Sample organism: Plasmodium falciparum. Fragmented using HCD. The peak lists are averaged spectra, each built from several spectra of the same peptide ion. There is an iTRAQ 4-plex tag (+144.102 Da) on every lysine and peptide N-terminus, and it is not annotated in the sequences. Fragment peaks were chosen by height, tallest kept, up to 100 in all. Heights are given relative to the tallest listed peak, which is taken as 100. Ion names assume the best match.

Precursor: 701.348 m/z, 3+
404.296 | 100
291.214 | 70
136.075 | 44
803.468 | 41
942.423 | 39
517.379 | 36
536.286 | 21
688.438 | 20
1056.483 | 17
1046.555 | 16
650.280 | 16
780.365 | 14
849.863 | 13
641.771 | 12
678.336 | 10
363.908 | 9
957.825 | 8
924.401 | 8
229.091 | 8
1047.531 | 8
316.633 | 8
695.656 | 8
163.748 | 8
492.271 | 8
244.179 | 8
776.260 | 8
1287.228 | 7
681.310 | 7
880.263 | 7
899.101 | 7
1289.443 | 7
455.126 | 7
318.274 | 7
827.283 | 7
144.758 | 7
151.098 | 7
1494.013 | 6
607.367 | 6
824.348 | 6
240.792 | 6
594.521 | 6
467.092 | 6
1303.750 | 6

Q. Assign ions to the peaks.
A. 291.214 (y1), 404.296 (y2), 517.379 (y3), 688.438 (y5), 803.468 (y6), 1046.555 (y8), 244.179 (b1), 536.286 (b3), 942.423 (b6), 1056.483 (b7), 924.401 (b6-18), 695.656 (p-17(3+)), 229.091 (internal NN), 136.075 (imm Y)

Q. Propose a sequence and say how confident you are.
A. VYEENYNNEDGNIIK
Estimated confidence: 99%

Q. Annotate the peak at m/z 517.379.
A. m/z 517.379 is y3: the last 3 residues (IIK), charge 1+.

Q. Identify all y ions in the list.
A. y1, y2, y3, y5, y6 and y8.

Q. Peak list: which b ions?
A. b1, b3, b6 and b7.